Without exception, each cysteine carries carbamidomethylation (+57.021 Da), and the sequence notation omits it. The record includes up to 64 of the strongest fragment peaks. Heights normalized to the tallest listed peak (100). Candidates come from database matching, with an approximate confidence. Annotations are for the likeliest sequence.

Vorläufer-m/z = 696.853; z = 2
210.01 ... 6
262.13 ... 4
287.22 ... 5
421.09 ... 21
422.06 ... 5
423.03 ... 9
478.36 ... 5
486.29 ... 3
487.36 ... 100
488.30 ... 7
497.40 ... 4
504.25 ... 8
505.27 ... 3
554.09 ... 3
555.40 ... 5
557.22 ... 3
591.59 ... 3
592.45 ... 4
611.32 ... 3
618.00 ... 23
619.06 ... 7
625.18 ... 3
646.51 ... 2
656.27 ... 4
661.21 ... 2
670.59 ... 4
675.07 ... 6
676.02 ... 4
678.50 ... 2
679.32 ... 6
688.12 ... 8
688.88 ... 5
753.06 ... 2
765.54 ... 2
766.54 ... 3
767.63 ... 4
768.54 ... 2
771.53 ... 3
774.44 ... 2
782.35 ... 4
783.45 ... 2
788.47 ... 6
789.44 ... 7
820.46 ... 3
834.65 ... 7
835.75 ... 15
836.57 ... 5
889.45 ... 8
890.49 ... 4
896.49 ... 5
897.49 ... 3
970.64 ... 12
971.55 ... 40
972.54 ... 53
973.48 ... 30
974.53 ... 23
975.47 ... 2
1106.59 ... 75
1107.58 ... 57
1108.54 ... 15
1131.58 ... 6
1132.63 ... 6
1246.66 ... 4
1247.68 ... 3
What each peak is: 262.13 (y2), 287.22 (b3), 486.29 (y4-H2O), 497.40 (b5), 504.25 (y4), 611.32 (b6), 618.00 (y10 2+), 774.44 (b7), 782.35 (y6), 783.45 (y6 isotope), 889.45 (b8), 890.49 (b8 isotope), 896.49 (y7), 897.49 (y7 isotope), 1106.59 (y9), 1107.58 (y9 isotope), 1131.58 (b10), 1246.66 (b11), 1247.68 (b11 isotope)
Match: TGKPINYDIEDK
Reliability: confident
Modifications: none
Elemental formula: C61H97N15O22
Calculated monoisotopic mass: 1391.6933 Da
Matched intensity: 32%
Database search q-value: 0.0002
Source protein: Serine hydroxymethyltransferase (shmt, Q8W4V3)
Residues: 315-326

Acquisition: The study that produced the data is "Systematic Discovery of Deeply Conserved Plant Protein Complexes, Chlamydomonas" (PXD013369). The sample was obtained from Chlamydomonas reinhardtii. The sample: run type: fraction series; strain: UTEX 2337 (cell wall-less); material: whole cells; extract: nuclear extract (CelLytic PN kit); method: size exclusion fractionation (BioSep-SEC-s4000), Orbitrap Fusion; fraction: 27. The digestion used trypsin. Fragment m/z values are accurate only to about 0.5.